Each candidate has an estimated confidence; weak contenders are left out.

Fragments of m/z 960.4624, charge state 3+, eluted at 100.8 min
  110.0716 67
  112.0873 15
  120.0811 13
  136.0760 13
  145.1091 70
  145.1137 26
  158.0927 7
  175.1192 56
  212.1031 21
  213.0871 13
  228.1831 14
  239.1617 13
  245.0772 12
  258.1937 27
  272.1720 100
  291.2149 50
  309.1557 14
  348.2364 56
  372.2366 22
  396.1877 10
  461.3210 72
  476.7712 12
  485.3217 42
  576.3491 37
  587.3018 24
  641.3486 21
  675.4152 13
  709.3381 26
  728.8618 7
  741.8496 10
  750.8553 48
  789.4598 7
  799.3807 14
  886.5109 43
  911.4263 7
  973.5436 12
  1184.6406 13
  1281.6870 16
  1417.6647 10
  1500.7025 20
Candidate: (itraq4)-LLNSTNRDDEDT(ph)PPNSPNVDLGK(itraq4)
Match confidence: 0.98
Chemical formula: C111[13C]6H192N33[15N]2O47P; Matched intensity: 65%; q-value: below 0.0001; Protein: FYVE, RhoGEF and PH domain-containing protein 1 (Fgd1, P52734); Residues whose order the peaks leave open: L2-N3, S4-D9, E10-D11, P14-N15
Annotated peaks:
| m/z | ion |
|---|---|
| 112.0873 | imm. R-NH3 |
| 145.1091 | whole tag |
| 212.1031 | internal PN |
| 245.0772 | internal DE |
| 258.1937 | b1 |
| 291.2149 | y1 |
| 309.1557 | internal PPN |
| 348.2364 | y2 |
| 396.1877 | internal PPNS |
| 461.3210 | y3 |
| 485.3217 | b3 |
| 576.3491 | y4 |
| 587.3018 | b9++ |
| 641.3486 | y11++ |
| 675.4152 | y5 |
| 709.3381 | b11++ |
| 750.8553 | b12-H3PO4++ |
| 789.4598 | y6 |
| 799.3807 | b13-H3PO4++ |
| 886.5109 | y7 |
| 973.5436 | y8 |
| 1184.6406 | y10 |
| 1281.6870 | y11 |
| 1417.6647 | b11 |
| 1500.7025 | b12-H3PO4 |

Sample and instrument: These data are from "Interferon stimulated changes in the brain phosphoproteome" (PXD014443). The sample was sourced from Mus musculus. Experimental condition: material: primary astrocytes; extract: singly phosphorylated peptides; fraction: 2. The proteins underwent trypsin digestion. Mass spectrometer used: Q Exactive.